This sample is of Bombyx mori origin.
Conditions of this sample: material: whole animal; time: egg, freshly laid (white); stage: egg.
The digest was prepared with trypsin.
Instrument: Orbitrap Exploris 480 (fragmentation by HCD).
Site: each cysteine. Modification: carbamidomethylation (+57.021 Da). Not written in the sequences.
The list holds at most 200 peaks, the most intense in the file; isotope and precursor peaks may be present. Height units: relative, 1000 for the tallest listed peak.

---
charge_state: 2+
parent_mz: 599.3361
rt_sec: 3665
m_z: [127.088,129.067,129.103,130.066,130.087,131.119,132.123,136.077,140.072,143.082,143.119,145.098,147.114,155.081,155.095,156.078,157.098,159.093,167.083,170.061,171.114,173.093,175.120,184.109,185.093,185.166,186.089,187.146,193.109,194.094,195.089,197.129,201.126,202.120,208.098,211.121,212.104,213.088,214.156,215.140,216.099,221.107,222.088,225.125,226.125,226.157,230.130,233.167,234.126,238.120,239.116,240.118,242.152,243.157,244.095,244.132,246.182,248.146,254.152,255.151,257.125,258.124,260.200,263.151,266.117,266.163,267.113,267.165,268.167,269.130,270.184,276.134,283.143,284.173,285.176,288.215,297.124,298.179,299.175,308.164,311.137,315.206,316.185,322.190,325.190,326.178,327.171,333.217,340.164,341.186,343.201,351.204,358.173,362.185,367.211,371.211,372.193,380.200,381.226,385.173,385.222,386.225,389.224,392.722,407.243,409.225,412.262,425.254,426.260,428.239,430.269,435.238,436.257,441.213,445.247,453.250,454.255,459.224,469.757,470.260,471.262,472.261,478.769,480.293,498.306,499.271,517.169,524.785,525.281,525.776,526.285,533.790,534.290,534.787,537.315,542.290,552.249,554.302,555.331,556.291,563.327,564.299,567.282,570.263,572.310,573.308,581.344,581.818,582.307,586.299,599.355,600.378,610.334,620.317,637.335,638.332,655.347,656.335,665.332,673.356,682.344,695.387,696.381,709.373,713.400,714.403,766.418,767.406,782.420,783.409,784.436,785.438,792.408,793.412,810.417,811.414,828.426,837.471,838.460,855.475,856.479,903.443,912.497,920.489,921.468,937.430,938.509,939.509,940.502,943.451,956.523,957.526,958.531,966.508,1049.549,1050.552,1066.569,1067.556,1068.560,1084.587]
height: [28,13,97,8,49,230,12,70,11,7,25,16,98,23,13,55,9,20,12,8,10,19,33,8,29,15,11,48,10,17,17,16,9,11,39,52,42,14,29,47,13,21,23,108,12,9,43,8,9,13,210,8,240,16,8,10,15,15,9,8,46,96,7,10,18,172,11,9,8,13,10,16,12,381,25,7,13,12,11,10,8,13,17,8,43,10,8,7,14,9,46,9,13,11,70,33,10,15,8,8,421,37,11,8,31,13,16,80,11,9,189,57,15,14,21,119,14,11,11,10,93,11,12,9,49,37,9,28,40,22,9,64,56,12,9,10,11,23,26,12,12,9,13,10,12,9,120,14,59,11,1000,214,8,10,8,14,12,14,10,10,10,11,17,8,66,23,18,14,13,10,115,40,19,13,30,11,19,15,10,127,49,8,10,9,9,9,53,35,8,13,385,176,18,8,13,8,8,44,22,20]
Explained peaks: 147.114 y1, 284.173 y2, 385.222 y3, 498.306 y4, 713.400 y6, 784.436 y7, 392.722 y7 2+, 855.475 y8, 428.239 y8 2+, 956.523 y9, 478.769 y9 2+, 1084.587 y10, 242.152 b2, 343.201 b3, 129.103 y1-H2O, 130.087 y1-NH3, 266.163 y2-H2O, 367.211 y3-H2O, 480.293 y4-H2O, 581.344 y5-H2O, 695.387 y6-H2O, 767.406 y7-NH3, 837.471 y8-H2O, 938.509 y9-H2O, 469.757 y9-H2O 2+, 1066.569 y10-H2O, 1067.556 y10-NH3, 533.790 y10-H2O 2+, 225.125 b2-NH3, 325.190 b3-H2O, 214.156 a2, 315.206 a3, 143.082 int. AA, 145.098 int. TA-CO, 173.093 int. TA, 186.089 int. AN, 187.146 int. TI-CO, 197.129 int. TI-H2O, 211.121 int. TH-CO, 215.140 int. TI, 216.099 int. NT, 221.107 int. TH-H2O, 239.116 int. TH, 244.132 int. TAA, 257.125 int. AAN, 358.173 int. TAAN, 372.193 int. QTAA, 453.250 int. TITH, 240.118 int. TH 13C, 243.157 b2 13C, 267.165 y2-H2O 13C, 285.176 y2 13C, 386.225 y3 13C, 454.255 int. TITH 13C, 470.260 y9-H2O 2+ 13C, 534.290 y10-H2O 2+ 13C, 714.403 y6 13C, 785.438 y7 13C, 856.479 y8 13C, 939.509 y9-H2O 13C, 957.526 y9 13C, 958.531 y9 13C2, 1068.560 y10-NH3 13C
Likeliest peptide: IQTAANTITHK
Conf.: 0.99
Modified residues: none; Elemental formula: C51H88N16O17; Calculated mass: 1196.6513 Da; Error: +5.3 ppm; Bond coverage: 9 of 10; Observed mass: 1196.658 Da